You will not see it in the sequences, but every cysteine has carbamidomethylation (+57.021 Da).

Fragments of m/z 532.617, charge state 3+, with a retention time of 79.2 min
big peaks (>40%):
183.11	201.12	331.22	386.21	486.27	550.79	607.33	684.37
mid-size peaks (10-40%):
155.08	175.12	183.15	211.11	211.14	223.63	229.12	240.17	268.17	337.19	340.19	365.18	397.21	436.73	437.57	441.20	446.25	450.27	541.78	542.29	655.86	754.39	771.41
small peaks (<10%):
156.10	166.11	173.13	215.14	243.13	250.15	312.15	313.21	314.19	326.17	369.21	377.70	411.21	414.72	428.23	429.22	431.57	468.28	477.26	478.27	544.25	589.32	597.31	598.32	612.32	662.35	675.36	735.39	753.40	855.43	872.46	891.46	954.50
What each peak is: y1 +R (175.12); y2 +R (331.22); y2^2 (166.11); y3 +D (446.25); y3^2 (223.63); y6 +PLD (771.41); y6^2 (386.21); y7 +T (872.46); y7^2 (436.73); y8^2 +V (486.27); y9^2 +E (550.79); y10^2 +L (607.33); y11^2 +P (655.86); y11^3 (437.57); y12^2 +G (684.37); b2 +EV (229.12); y2-H2O (313.21); y2-NH3 (314.19); y3-H2O (428.23); y3-NH3 (429.22); y4-NH3 (544.25); y6-H2O (753.40); y6-NH3 (754.39); y6-NH3^2 (377.70); y7-NH3 (855.43); y8-NH3 (954.50); y8-H2O^2 (477.26); y9-H2O^2 (541.78); y10-H2O^2 (598.32); y12-H2O^2 (675.36); b2-H2O (211.11); b4-H2O (365.18); b5-H2O (478.27); a2 (201.12); internal-GP (155.08); internal-PL-CO (183.15); internal-PL (211.14); internal-LE-CO (215.14); internal-LE (243.13); internal-GPL (268.17); internal-PLD (326.17); internal-PLE (340.19); internal-GPLE (397.21); internal-PLDD (441.20)
Ranked matches: {"EVGPLEVTPLDDRR": "99%"}
Calculated monoisotopic mass: 1594.8315 Da
Matched intensity: 84%
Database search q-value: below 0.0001
Protein match: Protein HflC (hflC, Q5LTT2)
Position in protein: 69-82
Organism: Ruegeria pomeroyi
Neutral mass: 1594.829 Da

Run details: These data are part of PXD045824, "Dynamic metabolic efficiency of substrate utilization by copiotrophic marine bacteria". Species in the dataset: Alteromonas macleodii and Ruegeria pomeroyi DSS-3. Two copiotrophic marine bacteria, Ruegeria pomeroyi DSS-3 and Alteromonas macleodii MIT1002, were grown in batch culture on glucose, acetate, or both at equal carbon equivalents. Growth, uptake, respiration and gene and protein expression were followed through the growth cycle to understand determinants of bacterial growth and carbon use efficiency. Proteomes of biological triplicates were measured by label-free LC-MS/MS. Proteolysis was carried out with trypsin. Instrument used: Orbitrap Fusion.